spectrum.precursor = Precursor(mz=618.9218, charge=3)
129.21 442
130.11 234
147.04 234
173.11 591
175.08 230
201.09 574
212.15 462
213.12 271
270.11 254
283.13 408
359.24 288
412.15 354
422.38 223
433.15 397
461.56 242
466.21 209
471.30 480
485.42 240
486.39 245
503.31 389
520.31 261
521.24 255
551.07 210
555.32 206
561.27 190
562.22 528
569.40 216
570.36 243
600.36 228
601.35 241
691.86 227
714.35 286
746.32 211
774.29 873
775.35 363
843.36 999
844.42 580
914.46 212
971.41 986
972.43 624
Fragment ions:
* 175.08 = y1
* 359.24 = y3-NH3
* 422.38 = y8-H3PO4²⁺
* 433.15 = y4
* 471.30 = y8²⁺
* 503.31 = b5
* 562.22 = y5
* 600.36 = b6
* 714.35 = b7
* 746.32 = y7-H3PO4
* 914.46 = b9
Candidates, best first:
  KAESSPNAEPS(ph)DEGNSR | confident, 99%
Calculated mass: 1853.7429 Da; Share of listed intensity explained: 24%; Bond coverage: 7 of 16; Order taken from the database: K1-S5, A8-E9, P10-D12, G14-S16

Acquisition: The material is from Mus musculus. Instrument used: Orbitrap Fusion Lumos. Fragments were measured at unit resolution, so match them within 0.5 m/z.